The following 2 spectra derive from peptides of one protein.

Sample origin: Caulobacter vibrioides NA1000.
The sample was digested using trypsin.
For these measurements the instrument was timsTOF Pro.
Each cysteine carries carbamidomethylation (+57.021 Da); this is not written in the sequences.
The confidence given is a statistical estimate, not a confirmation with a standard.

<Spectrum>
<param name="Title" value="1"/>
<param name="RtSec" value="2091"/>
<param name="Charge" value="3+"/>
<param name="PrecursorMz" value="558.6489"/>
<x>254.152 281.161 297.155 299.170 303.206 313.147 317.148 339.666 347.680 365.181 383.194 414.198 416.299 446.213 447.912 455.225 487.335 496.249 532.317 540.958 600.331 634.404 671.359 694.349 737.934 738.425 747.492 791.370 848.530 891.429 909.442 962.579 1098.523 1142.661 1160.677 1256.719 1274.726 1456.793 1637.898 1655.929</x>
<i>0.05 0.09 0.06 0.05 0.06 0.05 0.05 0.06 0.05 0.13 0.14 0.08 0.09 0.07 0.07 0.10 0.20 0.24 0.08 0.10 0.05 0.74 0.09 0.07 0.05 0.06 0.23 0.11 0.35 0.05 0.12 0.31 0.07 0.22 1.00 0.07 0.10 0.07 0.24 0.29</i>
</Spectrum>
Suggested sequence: QAVTNPTNTLFAIKR, very strong, 99%
Matched peaks: 416.299 (y3), 487.335 (y4), 634.404 (y5), 747.492 (y6), 848.530 (y7), 962.579 (y8), 532.317 (y9++), 1160.677 (y10), 1274.726 (y11), 299.170 (b3), 1142.661 (y10-H2O), 1256.719 (y11-H2O), 281.161 (b3-H2O), 383.194 (b4-NH3), 496.249 (b5-H2O), 694.349 (b7-H2O), 909.442 (b9-H2O), 317.148 (TNT internal), 414.198 (TNPT internal)

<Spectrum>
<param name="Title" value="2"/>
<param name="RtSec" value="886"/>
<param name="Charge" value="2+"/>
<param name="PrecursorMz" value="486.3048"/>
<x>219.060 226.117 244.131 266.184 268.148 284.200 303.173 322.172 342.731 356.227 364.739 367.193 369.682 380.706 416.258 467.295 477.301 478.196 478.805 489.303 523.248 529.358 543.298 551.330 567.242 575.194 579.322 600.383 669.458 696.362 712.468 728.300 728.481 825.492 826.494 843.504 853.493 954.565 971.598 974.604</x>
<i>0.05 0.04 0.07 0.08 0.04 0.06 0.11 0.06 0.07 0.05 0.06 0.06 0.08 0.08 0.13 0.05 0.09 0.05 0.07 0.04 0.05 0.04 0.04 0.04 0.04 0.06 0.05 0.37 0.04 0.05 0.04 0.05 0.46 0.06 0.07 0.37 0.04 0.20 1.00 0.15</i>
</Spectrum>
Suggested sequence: KDKLALQR, very strong, 99%
Matched peaks: 303.173 (y2), 416.258 (y3), 600.383 (y5), 728.481 (y6), 364.739 (y6++), 843.504 (y7), 244.131 (b2), 356.227 (y6-NH3++), 825.492 (y7-H2O), 826.494 (y7-NH3), 226.117 (b2-H2O), 467.295 (b4-H2O), 477.301 (prec-H2O++), 971.598 (prec)

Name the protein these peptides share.
Chaperone protein DnaK (dnaK, P20442).

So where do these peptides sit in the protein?
QAVTNPTNTLFAIKR (57-71), KDKLALQR (249-256).

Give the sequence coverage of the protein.
23 of 631 residues, which is 4%.